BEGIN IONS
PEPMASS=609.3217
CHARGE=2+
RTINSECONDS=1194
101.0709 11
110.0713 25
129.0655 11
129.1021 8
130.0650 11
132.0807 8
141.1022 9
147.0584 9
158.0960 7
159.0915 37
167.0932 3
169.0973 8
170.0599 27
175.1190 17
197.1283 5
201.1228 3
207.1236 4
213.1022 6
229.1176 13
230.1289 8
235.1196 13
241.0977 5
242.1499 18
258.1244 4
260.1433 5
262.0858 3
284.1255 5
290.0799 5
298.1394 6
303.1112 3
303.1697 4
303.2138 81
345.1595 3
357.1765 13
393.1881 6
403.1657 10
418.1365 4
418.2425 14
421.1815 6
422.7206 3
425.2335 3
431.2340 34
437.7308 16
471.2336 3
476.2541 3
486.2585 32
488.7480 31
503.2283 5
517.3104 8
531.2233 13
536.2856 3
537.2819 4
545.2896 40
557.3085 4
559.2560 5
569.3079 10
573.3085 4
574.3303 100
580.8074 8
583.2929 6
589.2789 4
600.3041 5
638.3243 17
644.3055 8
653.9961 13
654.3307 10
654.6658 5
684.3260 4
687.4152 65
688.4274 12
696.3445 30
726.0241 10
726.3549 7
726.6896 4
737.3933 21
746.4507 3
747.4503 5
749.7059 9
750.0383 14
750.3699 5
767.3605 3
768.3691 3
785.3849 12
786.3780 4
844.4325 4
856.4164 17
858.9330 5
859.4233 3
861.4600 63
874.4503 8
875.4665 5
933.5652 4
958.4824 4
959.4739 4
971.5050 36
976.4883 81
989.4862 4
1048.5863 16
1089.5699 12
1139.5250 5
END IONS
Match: GALDC(+71.04)LGVDKR
Confidence in the match: 90%
Modified residues: propionamide on C5; Molecular formula: C50H88N16O17S; Calculated monoisotopic mass: 1216.6234 Da; Error: +4.5 ppm; Intensity explained: 52%; Cleavages seen: 10 of 10; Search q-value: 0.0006; Organism: Akkermansia muciniphila
Peak annotations:
ion	m/z
y1 +R	175.1190
y2 +K	303.2138
y3 +D	418.2425
y4 +V	517.3104
y5 +G	574.3303
y6 +L	687.4152
y7 +C(+71.04)	861.4600
y7 2+	431.2340
y8 +D	976.4883
y8 2+	488.7480
y9 +L	1089.5699
y9 2+	545.2896
y10 2+ +A	580.8074
b2 +GA	129.0655
b3 +L	242.1499
b4 +D	357.1765
b5 +C(+71.04)	531.2233
b6 +L	644.3055
y5-NH3	557.3085
y7-NH3	844.4325
y7-NH3 2+	422.7206
y8-H2O	958.4824
y9-H2O 2+	536.2856
a2	101.0709
a5	503.2283
internal-LD-CO	201.1228
internal-LD	229.1176
internal-DC(+71.04)-CO	262.0858
internal-DC(+71.04)	290.0799
internal-C(+71.04)LG	345.1595
internal-LDC(+71.04)	403.1657

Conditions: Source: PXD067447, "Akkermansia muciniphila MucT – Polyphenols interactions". Derived from Akkermansia muciniphila ATCC BAA-835. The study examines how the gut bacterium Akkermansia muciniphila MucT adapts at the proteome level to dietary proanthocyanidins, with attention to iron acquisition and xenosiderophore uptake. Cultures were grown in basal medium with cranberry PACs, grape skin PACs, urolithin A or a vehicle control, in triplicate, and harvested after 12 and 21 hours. Sample conditions: strain: MucT (ATCC BAA-835); material: cells; medium: basal medium; treatment: vehicle control; time: 21 h. Digest: trypsin. Fragmentation by HCD; spectra measured on Orbitrap Exploris 480.